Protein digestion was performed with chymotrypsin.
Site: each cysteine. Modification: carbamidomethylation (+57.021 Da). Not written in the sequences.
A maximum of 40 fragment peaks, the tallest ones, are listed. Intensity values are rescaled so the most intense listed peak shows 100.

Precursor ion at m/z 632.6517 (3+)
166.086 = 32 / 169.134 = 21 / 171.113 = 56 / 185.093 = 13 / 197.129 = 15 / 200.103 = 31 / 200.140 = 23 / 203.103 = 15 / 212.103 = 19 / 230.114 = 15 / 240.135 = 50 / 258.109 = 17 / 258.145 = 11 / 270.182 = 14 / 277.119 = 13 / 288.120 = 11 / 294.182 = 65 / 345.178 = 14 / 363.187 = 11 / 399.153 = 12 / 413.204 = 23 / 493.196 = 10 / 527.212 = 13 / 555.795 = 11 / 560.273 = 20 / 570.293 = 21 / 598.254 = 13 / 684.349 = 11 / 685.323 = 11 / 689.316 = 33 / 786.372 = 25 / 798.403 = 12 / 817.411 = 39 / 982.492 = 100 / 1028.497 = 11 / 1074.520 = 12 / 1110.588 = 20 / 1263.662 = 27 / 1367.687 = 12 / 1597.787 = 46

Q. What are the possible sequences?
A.
* VAQTEGEAKPVTDFEKF 99%

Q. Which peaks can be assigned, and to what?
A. 166.086: y1; 294.182: y2; 570.293: y4; 685.323: y5; 982.492: y8; 1367.687: y12; 684.349: y12^2; 1597.787: y14; 171.113: b2; 786.372: b8; 1110.588: b11; 555.795: b11^2; 169.134: int. PV-28; 197.129: int. PV; 200.103: int. AQ; 200.140: int. AK; 212.103: int. QT-18; 230.114: int. QT; 240.135: int. EK-18; 258.109: int. GEA; 258.145: int. EK; 277.119: int. FE; 288.120: int. TEG; 413.204: int. PVTD; 493.196: int. TDFE; 560.273: int. PVTDF; 689.316: int. PVTDFE

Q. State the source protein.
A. Metaxin-1 homolog (mtx-1, O45503), residues 52 to 68.